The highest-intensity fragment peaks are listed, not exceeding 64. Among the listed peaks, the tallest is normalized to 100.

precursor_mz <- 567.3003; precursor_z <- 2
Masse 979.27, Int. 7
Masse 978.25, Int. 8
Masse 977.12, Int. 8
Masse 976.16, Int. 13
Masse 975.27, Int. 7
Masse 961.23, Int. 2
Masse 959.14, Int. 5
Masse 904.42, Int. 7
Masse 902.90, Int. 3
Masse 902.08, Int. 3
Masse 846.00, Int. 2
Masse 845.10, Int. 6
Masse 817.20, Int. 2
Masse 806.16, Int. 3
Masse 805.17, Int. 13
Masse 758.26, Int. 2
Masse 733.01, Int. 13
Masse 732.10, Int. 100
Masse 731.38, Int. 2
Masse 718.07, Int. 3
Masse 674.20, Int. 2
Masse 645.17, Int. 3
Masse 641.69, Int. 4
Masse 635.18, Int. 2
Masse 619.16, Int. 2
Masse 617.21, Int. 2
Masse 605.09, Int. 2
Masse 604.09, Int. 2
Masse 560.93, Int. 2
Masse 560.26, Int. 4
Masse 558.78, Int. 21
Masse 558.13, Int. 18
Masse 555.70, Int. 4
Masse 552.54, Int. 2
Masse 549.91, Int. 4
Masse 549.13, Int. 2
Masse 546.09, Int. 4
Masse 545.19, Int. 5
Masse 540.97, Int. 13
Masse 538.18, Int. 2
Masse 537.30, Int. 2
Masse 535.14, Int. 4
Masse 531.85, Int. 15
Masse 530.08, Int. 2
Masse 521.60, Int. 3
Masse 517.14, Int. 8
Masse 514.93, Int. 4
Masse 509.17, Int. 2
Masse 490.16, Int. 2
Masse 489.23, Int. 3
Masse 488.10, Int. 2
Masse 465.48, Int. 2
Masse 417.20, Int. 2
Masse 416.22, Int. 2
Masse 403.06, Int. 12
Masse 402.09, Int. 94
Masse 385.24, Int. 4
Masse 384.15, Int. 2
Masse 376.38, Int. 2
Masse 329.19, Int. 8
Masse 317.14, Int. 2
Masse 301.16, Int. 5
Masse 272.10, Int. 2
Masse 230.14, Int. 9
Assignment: (tmt)-VC(cam)AGDLGGR - 0.99
PTMs: a TMT 6/10/11-plex tag on the N-terminus and carbamidomethylation on C2
Theoretical neutral mass: 1132.5862 Da
Mass error: -0.1 ppm
Intensity explained: 56%
Cleavages seen: 5 of 8
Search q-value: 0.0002
Organism: Mus musculus
Order not fixed by the main ion series: L6-R9
Peak annotations:
a1: 301.16
b1: 329.19
y4: 402.09
y4 13C: 403.06
b2: 489.23
y5: 517.14
prec-H2O^2+: 558.13
b3: 560.26
y7: 645.17
b5: 732.10
b5 13C: 733.01
y8: 805.17
y8 13C: 806.16

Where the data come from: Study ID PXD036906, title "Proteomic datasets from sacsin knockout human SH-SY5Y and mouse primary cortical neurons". The sample material stems from Mus musculus. Protease used: trypsin. The fragmentation method was CID. Fragment m/z values are accurate only to about 0.5.